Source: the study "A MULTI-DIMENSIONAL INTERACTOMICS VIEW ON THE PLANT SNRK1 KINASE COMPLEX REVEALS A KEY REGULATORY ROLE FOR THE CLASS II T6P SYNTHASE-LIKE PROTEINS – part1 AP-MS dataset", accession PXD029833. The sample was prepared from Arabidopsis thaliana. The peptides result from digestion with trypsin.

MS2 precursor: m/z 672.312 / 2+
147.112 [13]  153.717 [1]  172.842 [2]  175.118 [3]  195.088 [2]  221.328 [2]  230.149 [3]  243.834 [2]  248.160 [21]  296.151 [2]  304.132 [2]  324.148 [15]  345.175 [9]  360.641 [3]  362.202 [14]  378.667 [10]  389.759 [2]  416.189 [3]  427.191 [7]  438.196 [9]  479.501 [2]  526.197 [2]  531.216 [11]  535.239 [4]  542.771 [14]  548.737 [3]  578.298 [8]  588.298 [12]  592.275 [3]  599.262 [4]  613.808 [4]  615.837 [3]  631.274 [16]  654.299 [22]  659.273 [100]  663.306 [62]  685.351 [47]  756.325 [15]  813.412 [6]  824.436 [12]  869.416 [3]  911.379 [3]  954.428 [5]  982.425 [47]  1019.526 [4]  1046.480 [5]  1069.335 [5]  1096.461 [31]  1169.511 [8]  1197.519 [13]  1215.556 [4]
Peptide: GSDRDGAPPENTK, near certain
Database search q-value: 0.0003
Order not shown by the fragments: G1-D3, G6-A7
Ion assignments:
y1: 147.112
y2-H2O: 230.149
y2: 248.160
y3-NH3: 345.175
y3: 362.202
b8²⁺: 378.667
b4: 416.189
b9²⁺: 427.191
internal PPEN: 438.196
b5: 531.216
y10²⁺: 542.771
b11²⁺: 548.737
y5: 588.298
b12²⁺: 599.262
a7: 631.274
b7: 659.273
prec-H2O²⁺: 663.306
y6: 685.351
b8: 756.325
y8: 813.412
a10: 954.428
b10: 982.425
b11: 1096.461
a12: 1169.511
b12: 1197.519